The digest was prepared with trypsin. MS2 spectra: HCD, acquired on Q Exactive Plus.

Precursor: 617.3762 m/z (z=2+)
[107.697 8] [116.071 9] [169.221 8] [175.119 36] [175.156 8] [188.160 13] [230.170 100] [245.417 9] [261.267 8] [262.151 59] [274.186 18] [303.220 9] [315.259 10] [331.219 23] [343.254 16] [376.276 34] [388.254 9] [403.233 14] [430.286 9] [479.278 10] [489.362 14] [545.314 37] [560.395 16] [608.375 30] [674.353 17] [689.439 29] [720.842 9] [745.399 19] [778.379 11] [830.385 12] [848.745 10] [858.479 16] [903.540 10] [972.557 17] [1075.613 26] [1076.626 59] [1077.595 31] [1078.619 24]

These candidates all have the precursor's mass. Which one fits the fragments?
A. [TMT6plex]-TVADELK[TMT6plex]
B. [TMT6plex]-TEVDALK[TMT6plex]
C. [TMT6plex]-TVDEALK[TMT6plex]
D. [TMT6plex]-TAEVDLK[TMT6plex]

[TMT6plex]-TVDEALK[TMT6plex], choice C.

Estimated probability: 99%
Ions assigned: whole tag 230.170 | b3 545.314 | y1 376.276 | prec-H2O^2 608.375 | y4 689.439 | b1 331.219 | b5 745.399 | b4 674.353 | b6 858.479 | y3 560.395 | y2 489.362 | y6 903.540 | b2 430.286 | a1 303.220